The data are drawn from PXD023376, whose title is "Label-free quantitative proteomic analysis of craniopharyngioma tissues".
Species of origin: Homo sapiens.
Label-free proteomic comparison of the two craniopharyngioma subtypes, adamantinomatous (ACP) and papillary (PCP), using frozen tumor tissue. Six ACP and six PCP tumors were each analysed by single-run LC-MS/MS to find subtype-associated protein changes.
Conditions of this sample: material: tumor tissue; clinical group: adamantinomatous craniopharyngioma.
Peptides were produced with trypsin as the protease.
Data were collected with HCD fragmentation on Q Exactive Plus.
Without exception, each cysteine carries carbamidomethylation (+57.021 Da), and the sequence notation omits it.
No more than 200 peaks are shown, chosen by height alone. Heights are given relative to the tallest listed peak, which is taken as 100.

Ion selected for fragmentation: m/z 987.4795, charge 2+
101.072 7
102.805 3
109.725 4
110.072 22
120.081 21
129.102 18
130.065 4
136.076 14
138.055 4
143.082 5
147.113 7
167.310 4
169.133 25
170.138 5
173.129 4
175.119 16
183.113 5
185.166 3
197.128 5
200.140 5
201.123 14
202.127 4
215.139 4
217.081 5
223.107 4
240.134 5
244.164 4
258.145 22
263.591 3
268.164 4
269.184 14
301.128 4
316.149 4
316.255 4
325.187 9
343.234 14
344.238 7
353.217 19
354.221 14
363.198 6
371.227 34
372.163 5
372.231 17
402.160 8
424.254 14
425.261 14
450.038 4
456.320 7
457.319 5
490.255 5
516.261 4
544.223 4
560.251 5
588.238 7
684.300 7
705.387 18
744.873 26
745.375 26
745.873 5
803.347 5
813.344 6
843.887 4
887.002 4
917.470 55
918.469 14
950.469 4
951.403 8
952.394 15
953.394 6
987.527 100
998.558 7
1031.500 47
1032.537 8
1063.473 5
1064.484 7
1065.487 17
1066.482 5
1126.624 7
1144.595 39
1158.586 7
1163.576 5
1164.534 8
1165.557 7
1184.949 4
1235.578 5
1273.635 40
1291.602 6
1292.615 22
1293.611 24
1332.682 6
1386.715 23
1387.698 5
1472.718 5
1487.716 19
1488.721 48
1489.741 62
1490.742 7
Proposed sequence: DTANWLEINPDTGAISTR [0.99]
Modifications: none; Elemental formula: C84H132N24O31; Monoisotopic mass: 1972.9490 Da; Mass error: -2.3 ppm; Explained intensity: 25%; Cleavages seen: 10 of 17; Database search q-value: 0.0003; From protein: Cadherin-1 (CDH1, P12830); Residues: 528-545; Protein's organism: Homo sapiens; Neutral mass: 1972.944 Da
Assigned peaks: y1 175.119, y3 363.198, y7 705.387, y9 917.470, y10 1031.500, y10++ 516.261, y11 1144.595, y12 1273.635, y13 1386.715, b2 217.081, b4 402.160, b5 588.238, b6-NH3 684.300, b7-NH3 813.344, INP internal 325.187, ANW internal 372.163, y9 isotope 918.469